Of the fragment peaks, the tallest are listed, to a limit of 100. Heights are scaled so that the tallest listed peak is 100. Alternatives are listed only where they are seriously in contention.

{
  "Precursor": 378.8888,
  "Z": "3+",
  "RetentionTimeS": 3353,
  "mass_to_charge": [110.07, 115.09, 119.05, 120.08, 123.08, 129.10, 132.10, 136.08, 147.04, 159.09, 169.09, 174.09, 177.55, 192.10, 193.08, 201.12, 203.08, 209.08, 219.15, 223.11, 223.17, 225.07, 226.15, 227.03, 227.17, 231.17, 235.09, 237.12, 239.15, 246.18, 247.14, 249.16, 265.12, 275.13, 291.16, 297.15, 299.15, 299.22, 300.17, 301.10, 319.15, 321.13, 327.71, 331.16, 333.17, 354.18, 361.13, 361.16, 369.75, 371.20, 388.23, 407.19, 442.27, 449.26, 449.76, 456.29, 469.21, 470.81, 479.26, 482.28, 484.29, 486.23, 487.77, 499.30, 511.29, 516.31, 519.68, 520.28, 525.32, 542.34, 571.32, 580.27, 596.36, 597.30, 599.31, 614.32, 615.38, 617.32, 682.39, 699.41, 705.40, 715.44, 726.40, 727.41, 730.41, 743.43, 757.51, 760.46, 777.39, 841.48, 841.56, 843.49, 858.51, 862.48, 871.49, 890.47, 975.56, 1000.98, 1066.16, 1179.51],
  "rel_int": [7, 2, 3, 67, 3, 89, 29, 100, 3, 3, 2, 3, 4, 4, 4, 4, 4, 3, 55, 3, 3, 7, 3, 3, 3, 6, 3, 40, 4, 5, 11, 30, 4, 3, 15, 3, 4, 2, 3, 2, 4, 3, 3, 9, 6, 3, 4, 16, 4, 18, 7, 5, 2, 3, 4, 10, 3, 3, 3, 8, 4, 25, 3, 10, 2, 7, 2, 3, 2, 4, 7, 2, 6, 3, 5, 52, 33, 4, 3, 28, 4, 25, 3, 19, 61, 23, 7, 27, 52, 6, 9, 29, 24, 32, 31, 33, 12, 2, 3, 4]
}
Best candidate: LYKDVRDLL (0.99)
Modified residues: none | Precursor mass error: +0.1 ppm | Cleavages seen: 8 of 8 | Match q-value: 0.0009 | Protein match: tRNA endonuclease ANKZF1 (ANKZF1, Q9H8Y5) | Residues whose order the peaks leave open: none
Fragment assignments: 136.08 is imm Y; 730.41 is y6; 890.47 is b7; 615.38 is y5; 862.48 is a7; 249.16 is a2; 132.10 is y1; 486.23 is internal DVRD; 858.51 is y7; 371.20 is internal DVR; 499.30 is internal KDVR; 388.23 is b6 2+; 516.31 is y4; 841.48 is y7-NH3; 407.19 is internal YKD; 484.29 is internal VRDL; 520.28 is b4; 227.17 is y2-H2O; 511.29 is y8 2+

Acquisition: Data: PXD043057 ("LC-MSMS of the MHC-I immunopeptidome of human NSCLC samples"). Taxon: Homo sapiens. Recorded for this sample: material: lung tumor tissue; clinical group: non-small cell lung carcinoma; extract: MHC class I immunoprecipitation (W6/32), eluted peptides. No protease step here; the peptides were measured undigested. Recorded on orbitrap.